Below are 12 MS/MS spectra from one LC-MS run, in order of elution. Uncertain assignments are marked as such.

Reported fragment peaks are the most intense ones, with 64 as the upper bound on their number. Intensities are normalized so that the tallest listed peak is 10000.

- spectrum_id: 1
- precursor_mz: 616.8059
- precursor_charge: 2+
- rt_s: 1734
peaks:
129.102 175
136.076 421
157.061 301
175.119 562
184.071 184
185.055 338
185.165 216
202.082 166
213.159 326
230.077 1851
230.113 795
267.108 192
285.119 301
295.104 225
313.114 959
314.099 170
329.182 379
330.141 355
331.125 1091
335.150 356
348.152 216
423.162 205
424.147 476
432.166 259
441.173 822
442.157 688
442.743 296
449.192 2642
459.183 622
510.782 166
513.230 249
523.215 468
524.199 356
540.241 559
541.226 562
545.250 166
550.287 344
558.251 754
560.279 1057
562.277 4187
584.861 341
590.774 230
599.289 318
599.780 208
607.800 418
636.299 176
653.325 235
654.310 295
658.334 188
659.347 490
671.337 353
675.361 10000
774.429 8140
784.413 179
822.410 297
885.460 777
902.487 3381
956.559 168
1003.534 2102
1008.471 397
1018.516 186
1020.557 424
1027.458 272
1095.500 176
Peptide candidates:
- N[Deamidated]NTQVLINC[Carbamidomethyl]R (confidence 55%)
- NN[Deamidated]TQVLINC[Carbamidomethyl]R (confidence 45%)
Too few site-determining ions to place the modification firmly.
Measured neutral mass: 1231.597 Da
Peak assignments for the first candidate: 175.12 is y(1) | 335.15 is y(2) | 449.19 is y(3) | 562.28 is y(4) | 675.36 is y(5) | 774.43 is y(6) | 902.49 is y(7) | 1003.53 is y(8) | 230.08 is b(2) | 331.13 is b(3) | 459.18 is b(4) | 558.25 is b(5) | 671.34 is b(6) | 784.41 is b(7) | 432.17 is y(3)-NH3 | 545.25 is y(4)-NH3 | 658.33 is y(5)-NH3 | 885.46 is y(7)-NH3 | 550.29 is y(9)-H2O++ | 313.11 is b(3)-H2O | 314.10 is b(3)-NH3 | 441.17 is b(4)-H2O | 442.16 is b(4)-NH3 | 540.24 is b(5)-H2O | 541.23 is b(5)-NH3 | 653.33 is b(6)-H2O | 654.31 is b(6)-NH3 | 202.08 is a(2) | 607.80 is precursor-H2O++ | 185.17 is int. VL-CO | 213.16 is int. VL | 230.11 is int. TQ | 329.18 is int. TQV

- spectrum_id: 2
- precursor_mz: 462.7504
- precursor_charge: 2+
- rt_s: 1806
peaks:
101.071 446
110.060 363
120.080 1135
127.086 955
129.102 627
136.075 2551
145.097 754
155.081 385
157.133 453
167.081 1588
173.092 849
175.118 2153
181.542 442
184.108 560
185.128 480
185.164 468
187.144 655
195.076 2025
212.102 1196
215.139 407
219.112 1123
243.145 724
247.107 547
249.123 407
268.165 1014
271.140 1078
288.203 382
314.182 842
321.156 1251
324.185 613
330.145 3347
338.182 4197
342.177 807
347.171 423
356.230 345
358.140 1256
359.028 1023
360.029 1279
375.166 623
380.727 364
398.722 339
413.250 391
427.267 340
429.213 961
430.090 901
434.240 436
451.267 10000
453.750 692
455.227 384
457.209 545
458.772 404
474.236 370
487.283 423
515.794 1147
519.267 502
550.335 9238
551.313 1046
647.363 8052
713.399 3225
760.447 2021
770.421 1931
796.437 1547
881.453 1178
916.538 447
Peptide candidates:
- [Delta:H(2)C(2)]-QGYVIYR (confidence 85%)
Modifications: an acetaldehyde adduct on the N-terminus
Calculated mass: 923.4865 Da
Mass error: -0.3 ppm
Measured neutral mass: 923.486 Da
Order taken from the database: none
Peak assignments: 175.12 is y(1) | 338.18 is y(2) | 451.27 is y(3) | 550.34 is y(4) | 713.40 is y(5) | 770.42 is y(6) | 155.08 is b(1) | 212.10 is b(2) | 375.17 is b(3) | 474.24 is b(4) | 321.16 is y(2)-NH3 | 434.24 is y(3)-NH3 | 195.08 is b(2)-NH3 | 358.14 is b(3)-NH3 | 457.21 is b(4)-NH3 | 127.09 is a(1) | 184.11 is a(2) | 347.17 is a(3) | 453.75 is precursor-H2O++ | 101.07 is Q immonium | 136.08 is Y immonium

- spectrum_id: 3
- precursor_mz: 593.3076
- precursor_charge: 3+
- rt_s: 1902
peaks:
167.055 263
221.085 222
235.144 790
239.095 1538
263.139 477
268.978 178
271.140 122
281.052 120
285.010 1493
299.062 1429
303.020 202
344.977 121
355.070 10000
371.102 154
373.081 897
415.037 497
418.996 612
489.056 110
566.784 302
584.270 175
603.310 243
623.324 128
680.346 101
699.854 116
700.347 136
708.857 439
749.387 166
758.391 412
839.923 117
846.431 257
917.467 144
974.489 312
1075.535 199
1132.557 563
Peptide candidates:
- VYVGNLGTGAGK[Carboxymethyl]GELER (confidence 75%)
Measured neutral mass: 1776.901 Da
Peak assignments: 603.31 is y(5) | 846.43 is y(7) | 917.47 is y(8) | 974.49 is y(9) | 1075.54 is y(10) | 1132.56 is y(11) | 566.78 is y(11)++ | 623.32 is y(12)++ | 680.35 is y(13)++ | 708.86 is y(14)++ | 758.39 is y(15)++ | 839.92 is y(16)++ | 263.14 is b(2) | 699.85 is y(14)-H2O++ | 700.35 is y(14)-NH3++ | 749.39 is y(15)-H2O++ | 235.14 is a(2) | 271.14 is int. VGN

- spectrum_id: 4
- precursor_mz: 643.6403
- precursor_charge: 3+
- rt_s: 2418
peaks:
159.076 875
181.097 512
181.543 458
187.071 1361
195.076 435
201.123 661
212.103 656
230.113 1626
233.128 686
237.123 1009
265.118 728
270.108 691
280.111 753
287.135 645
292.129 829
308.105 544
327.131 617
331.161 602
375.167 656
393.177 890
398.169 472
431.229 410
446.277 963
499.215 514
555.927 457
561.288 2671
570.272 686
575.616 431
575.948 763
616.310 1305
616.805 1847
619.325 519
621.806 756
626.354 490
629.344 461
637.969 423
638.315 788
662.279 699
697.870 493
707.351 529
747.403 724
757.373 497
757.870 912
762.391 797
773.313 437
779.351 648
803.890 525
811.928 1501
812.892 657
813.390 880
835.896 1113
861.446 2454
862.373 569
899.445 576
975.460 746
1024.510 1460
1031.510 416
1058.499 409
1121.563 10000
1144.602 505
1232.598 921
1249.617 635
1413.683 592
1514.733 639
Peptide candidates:
- ADTQTYQPYNK[Carboxymethyl]DWIK (confidence 70%)
Measured neutral mass: 1927.899 Da
Peak assignments: 446.28 is y(3) | 747.40 is y(5) | 861.45 is y(6) | 431.23 is y(6)++ | 1024.51 is y(7) | 1121.56 is y(8) | 561.29 is y(8)++ | 1249.62 is y(9) | 757.37 is y(11)++ | 187.07 is b(2) | 1232.60 is y(9)-NH3 | 616.31 is y(9)-H2O++ | 616.81 is y(9)-NH3++ | 812.89 is y(12)-NH3++ | 270.11 is b(3)-H2O | 398.17 is b(4)-H2O | 499.22 is b(5)-H2O | 662.28 is b(6)-H2O | 159.08 is a(2) | 637.97 is precursor-NH3+++ | 212.10 is int. TQ-H2O | 230.11 is int. TQ | 237.12 is int. TY-CO | 265.12 is int. TY | 292.13 is int. YQ | 331.16 is int. TQT | 375.17 is int. PYN | 393.18 is int. QTY | 862.37 is int. PYNK[Carboxymethyl]DW | 813.39 is y(12)-NH3++ 13C

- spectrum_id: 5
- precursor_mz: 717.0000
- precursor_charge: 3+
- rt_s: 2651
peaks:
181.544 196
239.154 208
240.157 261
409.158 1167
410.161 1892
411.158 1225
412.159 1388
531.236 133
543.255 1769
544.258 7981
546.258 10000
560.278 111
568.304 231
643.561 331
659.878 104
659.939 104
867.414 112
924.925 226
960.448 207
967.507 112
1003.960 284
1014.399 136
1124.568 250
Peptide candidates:
- AASADSTTEGTPADGFTVLSTK plus a sodium ion in place of a proton (+21.982 Da), site not determined (confidence 40%)
Measured neutral mass: 2147.978 Da
Peak assignments: 967.51 is y(9) | 568.30 is y(11)++ | 867.41 is y(17)++ | 924.93 is y(18)++ | 960.45 is y(19)++ | 1003.96 is y(20)++ | 1014.40 is b(11)

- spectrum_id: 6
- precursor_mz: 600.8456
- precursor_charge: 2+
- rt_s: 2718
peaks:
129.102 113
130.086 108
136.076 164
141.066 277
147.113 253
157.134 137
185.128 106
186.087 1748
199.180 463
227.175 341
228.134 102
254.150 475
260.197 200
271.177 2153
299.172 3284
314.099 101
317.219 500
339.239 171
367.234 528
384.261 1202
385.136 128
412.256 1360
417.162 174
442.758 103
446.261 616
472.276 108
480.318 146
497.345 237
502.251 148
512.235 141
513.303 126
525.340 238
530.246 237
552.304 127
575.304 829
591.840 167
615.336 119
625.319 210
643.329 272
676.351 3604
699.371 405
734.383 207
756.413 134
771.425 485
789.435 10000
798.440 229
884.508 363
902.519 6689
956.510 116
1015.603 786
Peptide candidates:
- QVAIIEK[Lactyl]EAK (confidence 75%)
Measured neutral mass: 1199.677 Da
Peak assignments: 147.11 is y(1) | 676.35 is y(5) | 789.44 is y(6) | 902.52 is y(7) | 228.13 is b(2) | 299.17 is b(3) | 412.26 is b(4) | 525.34 is b(5) | 129.10 is y(1)-H2O | 130.09 is y(1)-NH3 | 771.43 is y(6)-H2O | 884.51 is y(7)-H2O | 442.76 is y(7)-H2O++ | 271.18 is a(3) | 384.26 is a(4) | 497.35 is a(5) | 591.84 is precursor-H2O++ | 157.13 is int. AI-CO | 185.13 is int. AI | 199.18 is int. II-CO | 227.18 is int. II | 530.25 is int. EK[Lactyl]EA

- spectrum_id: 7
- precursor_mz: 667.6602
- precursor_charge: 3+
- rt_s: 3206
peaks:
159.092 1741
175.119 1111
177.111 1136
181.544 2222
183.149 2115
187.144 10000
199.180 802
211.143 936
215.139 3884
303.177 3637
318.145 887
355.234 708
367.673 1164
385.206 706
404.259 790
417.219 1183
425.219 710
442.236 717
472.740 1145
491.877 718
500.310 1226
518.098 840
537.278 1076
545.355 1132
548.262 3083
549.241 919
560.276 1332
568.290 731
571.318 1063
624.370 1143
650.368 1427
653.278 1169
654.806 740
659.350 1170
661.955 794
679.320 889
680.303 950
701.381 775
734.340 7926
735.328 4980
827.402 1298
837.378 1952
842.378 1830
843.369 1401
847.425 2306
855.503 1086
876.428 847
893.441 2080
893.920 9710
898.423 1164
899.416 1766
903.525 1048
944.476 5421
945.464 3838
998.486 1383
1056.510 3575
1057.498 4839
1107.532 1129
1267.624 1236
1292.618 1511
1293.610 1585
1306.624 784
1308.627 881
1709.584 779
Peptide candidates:
- TLLDQHGQ[Deamidated]YPIWMNQR (confidence 45%)
- TLLDQ[Deamidated]HGQYPIWMNQR (confidence 45%)
Too few site-determining ions to place the modification firmly.
Measured neutral mass: 1999.959 Da
Peak assignments for the first candidate: 175.12 is y(1) | 303.18 is y(2) | 417.22 is y(3) | 548.26 is y(4) | 734.34 is y(5) | 367.67 is y(5)++ | 847.43 is y(6) | 944.48 is y(7) | 472.74 is y(7)++ | 1107.53 is y(8) | 1293.61 is y(10) | 837.38 is y(13)++ | 893.92 is y(14)++ | 215.14 is b(2) | 1057.50 is b(9) | 1267.62 is b(11) | 876.43 is b(8)-H2O | 187.14 is a(2) | 183.15 is int. PI-CO | 211.14 is int. PI | 159.09 is W immonium

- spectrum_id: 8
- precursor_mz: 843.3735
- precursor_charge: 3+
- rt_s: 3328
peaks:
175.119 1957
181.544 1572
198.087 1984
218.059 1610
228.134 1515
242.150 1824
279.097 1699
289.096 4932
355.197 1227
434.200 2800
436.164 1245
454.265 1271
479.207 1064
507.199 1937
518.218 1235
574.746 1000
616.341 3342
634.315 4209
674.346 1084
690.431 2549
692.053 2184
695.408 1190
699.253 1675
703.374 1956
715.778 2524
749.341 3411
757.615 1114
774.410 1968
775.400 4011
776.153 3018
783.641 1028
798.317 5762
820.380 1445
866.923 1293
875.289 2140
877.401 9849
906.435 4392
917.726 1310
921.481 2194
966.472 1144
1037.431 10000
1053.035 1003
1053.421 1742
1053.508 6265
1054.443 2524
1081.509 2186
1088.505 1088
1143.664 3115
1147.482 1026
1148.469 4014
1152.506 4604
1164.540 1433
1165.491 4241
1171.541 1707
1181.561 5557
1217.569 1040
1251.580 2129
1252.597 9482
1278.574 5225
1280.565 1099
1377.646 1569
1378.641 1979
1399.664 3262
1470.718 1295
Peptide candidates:
- VEDGAQQC[Carbamidomethyl]LDC[Carbamidomethyl]GLC[Carbamidomethyl]FASPGSLSR via the M+1 peak (confidence 90%)
Modifications: carbamidomethylation on C8, carbamidomethylation on C11 and carbamidomethylation on C14
Calculated mass: 2526.0937 Da
Measured neutral mass: 2527.099 Da (M+1 peak)
Order taken from the database: V1-C8, L9-L13, P18-S22
Peak assignments: 175.12 is y(1) | 616.34 is y(6) | 703.37 is y(7) | 774.41 is y(8) | 921.48 is y(9) | 1081.51 is y(10) | 820.38 is y(15)++

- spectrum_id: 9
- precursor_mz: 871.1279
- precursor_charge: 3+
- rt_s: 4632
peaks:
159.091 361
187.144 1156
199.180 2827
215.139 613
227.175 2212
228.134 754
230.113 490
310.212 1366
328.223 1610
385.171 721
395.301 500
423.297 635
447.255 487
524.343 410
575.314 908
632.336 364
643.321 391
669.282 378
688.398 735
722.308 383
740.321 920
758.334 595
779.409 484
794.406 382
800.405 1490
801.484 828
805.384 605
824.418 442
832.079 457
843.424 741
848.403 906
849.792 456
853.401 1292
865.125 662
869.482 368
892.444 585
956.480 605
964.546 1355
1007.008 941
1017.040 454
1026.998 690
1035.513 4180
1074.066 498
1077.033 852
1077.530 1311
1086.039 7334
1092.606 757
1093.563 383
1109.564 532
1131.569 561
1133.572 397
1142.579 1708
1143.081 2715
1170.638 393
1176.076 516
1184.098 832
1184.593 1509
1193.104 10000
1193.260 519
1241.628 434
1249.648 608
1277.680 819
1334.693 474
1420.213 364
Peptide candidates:
- IITITGTQDQIQNAQYLLQNSVK with a sodium ion in place of a proton (+21.982 Da) (unlocalised) (confidence 90%)
Measured neutral mass: 2610.362 Da
Peak assignments: 447.26 is y(4) | 575.31 is y(5) | 688.40 is y(6) | 801.48 is y(7) | 964.55 is y(8) | 1092.61 is y(9) | 1277.68 is y(11) | 892.44 is y(15)++ | 956.48 is y(16)++ | 1007.01 is y(17)++ | 1035.51 is y(18)++ | 1086.04 is y(19)++ | 1142.58 is y(20)++ | 1193.10 is y(21)++ | 1249.65 is y(22)++ | 227.18 is b(2) | 328.22 is b(3) | 1334.69 is b(12) | 1027.00 is y(18)-NH3++ | 1077.03 is y(19)-H2O++ | 1077.53 is y(19)-NH3++ | 1133.57 is y(20)-H2O++ | 1184.10 is y(21)-H2O++ | 1184.59 is y(21)-NH3++ | 310.21 is b(3)-H2O | 423.30 is b(4)-H2O | 524.34 is b(5)-H2O | 199.18 is a(2) | 865.13 is precursor-H2O+++ | 187.14 is int. IT-CO | 215.14 is int. IT | 230.11 is int. TQ | 1143.08 is y(20)++ 13C

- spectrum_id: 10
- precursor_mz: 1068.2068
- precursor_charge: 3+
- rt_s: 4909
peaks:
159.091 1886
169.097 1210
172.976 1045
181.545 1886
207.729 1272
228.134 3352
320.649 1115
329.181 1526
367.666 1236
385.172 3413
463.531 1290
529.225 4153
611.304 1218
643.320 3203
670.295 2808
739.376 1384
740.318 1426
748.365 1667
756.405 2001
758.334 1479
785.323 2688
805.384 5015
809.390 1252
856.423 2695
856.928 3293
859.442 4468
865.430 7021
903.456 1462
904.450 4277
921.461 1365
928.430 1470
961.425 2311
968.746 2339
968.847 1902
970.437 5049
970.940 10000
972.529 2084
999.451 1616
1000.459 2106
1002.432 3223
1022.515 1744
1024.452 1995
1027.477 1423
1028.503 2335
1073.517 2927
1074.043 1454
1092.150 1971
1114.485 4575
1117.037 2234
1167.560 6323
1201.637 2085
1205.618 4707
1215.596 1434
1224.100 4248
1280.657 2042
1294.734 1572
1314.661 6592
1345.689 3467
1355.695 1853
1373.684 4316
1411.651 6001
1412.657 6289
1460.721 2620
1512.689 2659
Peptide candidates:
- INTQWLLTSGT[Dehydrated]TEANAWKSTLVGHDTFTK (confidence 15%)
- INTQWLLTSGTT[Dehydrated]EANAWKSTLVGHDTFTK (confidence 15%)
- INTQWLLTS[Dehydrated]GTTEANAWKSTLVGHDTFTK (confidence 5%)
Too few site-determining ions to place the modification firmly.
Measured neutral mass: 3201.599 Da
Peak assignments for the first candidate: 611.30 is y(5) | 748.37 is y(6) | 805.38 is y(7) | 904.45 is y(8) | 1205.62 is y(11) | 1073.52 is y(20)++ | 1117.04 is y(21)++ | 1167.56 is y(22)++ | 1224.10 is y(23)++ | 1280.66 is y(24)++ | 1373.68 is y(25)++ | 228.13 is b(2) | 329.18 is b(3) | 643.32 is b(5) | 756.41 is b(6) | 1215.60 is y(23)-NH3++ | 739.38 is b(6)-NH3 | 385.17 is int. T[Dehydrated]TEA | 159.09 is W immonium

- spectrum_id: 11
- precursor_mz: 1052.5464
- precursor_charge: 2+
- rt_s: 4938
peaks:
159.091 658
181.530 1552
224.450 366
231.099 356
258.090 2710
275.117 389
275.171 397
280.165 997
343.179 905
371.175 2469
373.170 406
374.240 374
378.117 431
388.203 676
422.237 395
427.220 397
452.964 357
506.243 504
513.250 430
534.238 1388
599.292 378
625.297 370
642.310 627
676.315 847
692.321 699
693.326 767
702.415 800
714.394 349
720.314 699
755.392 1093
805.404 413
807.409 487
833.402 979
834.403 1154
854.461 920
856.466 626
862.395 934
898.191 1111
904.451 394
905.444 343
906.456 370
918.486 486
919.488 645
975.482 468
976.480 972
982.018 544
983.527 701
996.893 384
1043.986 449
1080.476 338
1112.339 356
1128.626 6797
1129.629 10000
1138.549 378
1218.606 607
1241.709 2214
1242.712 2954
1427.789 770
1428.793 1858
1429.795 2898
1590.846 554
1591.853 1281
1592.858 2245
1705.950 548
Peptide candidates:
- AAPC[Carbamidomethyl]IYWLPLTDSQIVQK via the M+1 peak (confidence 55%)
- AAPC[Carbamidomethyl]IYWLPLTDSQ[Deamidated]IVQK (confidence 5%)
The extra dalton could be deamidation or an isotope peak.
Measured neutral mass: 2103.078 Da (M+1 peak)
Peak assignments for the first candidate: 275.17 is y(2) | 374.24 is y(3) | 702.42 is y(6) | 918.49 is y(8) | 1128.63 is y(10) | 1241.71 is y(11) | 1427.79 is y(12) | 714.39 is y(12)++ | 1590.85 is y(13) | 513.25 is b(5) | 676.32 is b(6) | 862.40 is b(7) | 975.48 is b(8) | 834.40 is a(7) | 371.18 is int. PC[Carbamidomethyl]I | 427.22 is int. PLTD | 534.24 is int. PC[Carbamidomethyl]IY | 642.31 is int. PLTDSQ | 720.31 is int. PC[Carbamidomethyl]IYW | 833.40 is int. PC[Carbamidomethyl]IYWL | 159.09 is W immonium | 919.49 is y(8) 13C | 976.48 is b(8) 13C | 1129.63 is y(10) 13C | 1242.71 is y(11) 13C | 1428.79 is y(12) 13C | 1429.80 is y(12) 13C2 | 1591.85 is y(13) 13C | 1592.86 is y(13) 13C2

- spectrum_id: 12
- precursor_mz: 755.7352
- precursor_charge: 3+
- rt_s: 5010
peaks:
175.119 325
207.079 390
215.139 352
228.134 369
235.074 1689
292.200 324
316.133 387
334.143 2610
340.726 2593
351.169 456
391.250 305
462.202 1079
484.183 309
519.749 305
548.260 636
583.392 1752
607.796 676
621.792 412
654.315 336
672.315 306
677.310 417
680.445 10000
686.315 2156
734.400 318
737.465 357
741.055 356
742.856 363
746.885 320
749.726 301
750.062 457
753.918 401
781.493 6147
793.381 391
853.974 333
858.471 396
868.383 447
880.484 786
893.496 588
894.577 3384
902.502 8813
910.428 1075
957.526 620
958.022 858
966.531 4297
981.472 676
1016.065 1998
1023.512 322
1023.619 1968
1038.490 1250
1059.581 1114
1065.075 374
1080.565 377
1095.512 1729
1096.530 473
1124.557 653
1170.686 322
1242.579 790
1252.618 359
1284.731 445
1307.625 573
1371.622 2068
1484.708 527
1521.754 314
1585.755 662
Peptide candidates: no confident match
Measured neutral mass: 2264.184 Da

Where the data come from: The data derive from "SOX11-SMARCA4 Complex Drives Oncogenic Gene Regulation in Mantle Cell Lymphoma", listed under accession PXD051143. This sample is of Homo sapiens origin. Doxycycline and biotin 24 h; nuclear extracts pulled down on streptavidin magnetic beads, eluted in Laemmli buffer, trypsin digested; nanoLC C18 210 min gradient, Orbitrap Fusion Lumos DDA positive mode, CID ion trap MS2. The sample: strain: JVM2; material: nuclear protein extract; genotype: BioID2 only (control); treatment: doxycycline 0.1 ug/mL and biotin 50 uM; time: 24 h; extract: streptavidin pull-down of biotinylated proteins. Digestion of the proteins employed trypsin. Recorded with HCD fragmentation (instrument: Orbitrap Fusion Lumos).